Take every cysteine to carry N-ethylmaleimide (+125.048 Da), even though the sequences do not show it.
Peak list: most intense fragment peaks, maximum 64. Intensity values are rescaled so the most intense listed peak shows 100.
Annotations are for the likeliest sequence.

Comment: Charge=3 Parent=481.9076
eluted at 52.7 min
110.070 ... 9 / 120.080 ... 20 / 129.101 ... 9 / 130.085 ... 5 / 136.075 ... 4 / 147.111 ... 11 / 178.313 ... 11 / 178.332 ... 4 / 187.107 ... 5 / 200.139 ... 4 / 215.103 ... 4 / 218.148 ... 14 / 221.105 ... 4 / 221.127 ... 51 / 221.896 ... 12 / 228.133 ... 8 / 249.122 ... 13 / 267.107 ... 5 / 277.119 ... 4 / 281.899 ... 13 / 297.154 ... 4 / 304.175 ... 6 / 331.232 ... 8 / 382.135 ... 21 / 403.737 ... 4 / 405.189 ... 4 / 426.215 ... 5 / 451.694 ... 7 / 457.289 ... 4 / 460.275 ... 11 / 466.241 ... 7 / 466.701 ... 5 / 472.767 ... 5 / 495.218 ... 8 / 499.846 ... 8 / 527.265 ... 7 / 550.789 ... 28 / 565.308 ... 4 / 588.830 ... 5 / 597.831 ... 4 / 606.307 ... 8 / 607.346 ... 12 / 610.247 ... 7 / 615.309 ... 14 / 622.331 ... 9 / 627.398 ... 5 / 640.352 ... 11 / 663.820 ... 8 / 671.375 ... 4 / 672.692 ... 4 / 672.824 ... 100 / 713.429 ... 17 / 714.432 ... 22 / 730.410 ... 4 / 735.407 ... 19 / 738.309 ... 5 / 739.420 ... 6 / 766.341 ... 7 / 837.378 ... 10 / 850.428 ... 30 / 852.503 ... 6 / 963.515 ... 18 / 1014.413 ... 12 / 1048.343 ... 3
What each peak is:
- y12^2, 672.82
- y8, 850.43
- y10^2, 550.79
- int(DEH), 382.14
- imm F, 120.08
- y7, 735.41
- y9, 963.52
- y11^2, 615.31
- y2, 218.15
- int(FE-CO), 249.12
- y5, 607.35
- y4, 460.28
- y1, 147.11
- b8, 837.38
- y1-H2O, 129.10
- imm H, 110.07
- y11-H2O^2, 606.31
- y12-H2O^2, 663.82
- y3, 331.23
- int(DEHI), 495.22
- b7, 766.34
- y5^2, 304.18
- int(EH), 267.11
- a2, 187.11
- y1-NH3, 130.09
- y2-H2O, 200.14
- int(FE), 277.12
- b2, 215.10
Putative peptide: VDEHIDGAFEIAK
Conf.: 99%
Other contenders: nothing close
Modified residues: none; Calculated mass: 1442.7042 Da; Error: -2.2 ppm; Explained intensity: 59%; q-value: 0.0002

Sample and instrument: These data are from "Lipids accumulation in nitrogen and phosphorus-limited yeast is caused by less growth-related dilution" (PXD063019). The study covers Yarrowia lipolytica and Rhodotorula toruloides. Cleaved with trypsin. Method used for fragmentation: HCD.